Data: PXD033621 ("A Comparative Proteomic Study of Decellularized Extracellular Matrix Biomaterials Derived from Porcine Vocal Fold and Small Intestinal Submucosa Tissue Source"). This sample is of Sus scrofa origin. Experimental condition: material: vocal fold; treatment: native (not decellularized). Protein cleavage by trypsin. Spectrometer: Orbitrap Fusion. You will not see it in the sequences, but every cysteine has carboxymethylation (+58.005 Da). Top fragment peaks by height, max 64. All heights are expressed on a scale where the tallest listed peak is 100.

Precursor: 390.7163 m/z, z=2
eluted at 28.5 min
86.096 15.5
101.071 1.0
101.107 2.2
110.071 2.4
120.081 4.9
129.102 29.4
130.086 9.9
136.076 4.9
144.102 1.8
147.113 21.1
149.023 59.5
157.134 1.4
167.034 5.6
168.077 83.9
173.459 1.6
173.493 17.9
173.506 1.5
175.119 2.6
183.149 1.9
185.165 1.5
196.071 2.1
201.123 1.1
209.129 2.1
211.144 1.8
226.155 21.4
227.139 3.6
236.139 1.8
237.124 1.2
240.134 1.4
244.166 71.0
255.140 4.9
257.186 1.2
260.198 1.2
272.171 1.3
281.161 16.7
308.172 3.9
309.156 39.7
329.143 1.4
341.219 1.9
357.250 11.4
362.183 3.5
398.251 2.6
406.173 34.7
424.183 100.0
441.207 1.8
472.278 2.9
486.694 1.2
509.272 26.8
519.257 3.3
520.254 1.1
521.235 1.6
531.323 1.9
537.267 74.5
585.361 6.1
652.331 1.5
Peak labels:
424.183	b4
537.267	b5
244.166	y2
309.156	b3
406.173	b4-18
129.102	y1-18
509.272	a5
226.155	y2-18
147.113	y1
281.161	a3
86.096	L/I immonium
357.250	y3
130.086	y1-17
227.139	y2-17
519.257	b5-18
472.278	y4
101.107	K immonium
183.149	internal LP-28
211.144	internal LP
Proposed peptide: NPPDLPK
Confidence: 0.80